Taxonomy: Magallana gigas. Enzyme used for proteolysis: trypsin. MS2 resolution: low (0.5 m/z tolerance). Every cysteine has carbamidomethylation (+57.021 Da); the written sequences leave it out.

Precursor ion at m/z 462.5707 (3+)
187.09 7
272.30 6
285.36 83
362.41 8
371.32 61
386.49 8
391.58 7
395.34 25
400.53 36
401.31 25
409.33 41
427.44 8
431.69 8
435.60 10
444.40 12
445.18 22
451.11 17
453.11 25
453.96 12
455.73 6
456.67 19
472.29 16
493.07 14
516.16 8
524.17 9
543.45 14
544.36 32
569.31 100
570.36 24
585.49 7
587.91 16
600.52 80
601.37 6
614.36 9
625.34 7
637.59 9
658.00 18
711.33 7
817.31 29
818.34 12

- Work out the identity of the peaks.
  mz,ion
472.29,y4
569.31,y5
285.36,y5(2+)
543.45,y9(2+)
600.52,y10(2+)
658.00,y11(2+)
187.09,b2
817.31,b7
409.33,b7(2+)
400.53,y10(3+) or b7-H2O(2+)
493.07,y8(2+) or b9(2+)
456.67,prec-H2O(3+)
570.36,y5 isotope
818.34,b7 isotope

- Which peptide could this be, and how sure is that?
  ADNTHFMPALLR
Estimated confidence: 99%

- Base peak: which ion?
  What appears at m/z 569.31 is y5, namely the last 5 residues (PALLR), charge 1+.

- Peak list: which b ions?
  b2 and b7.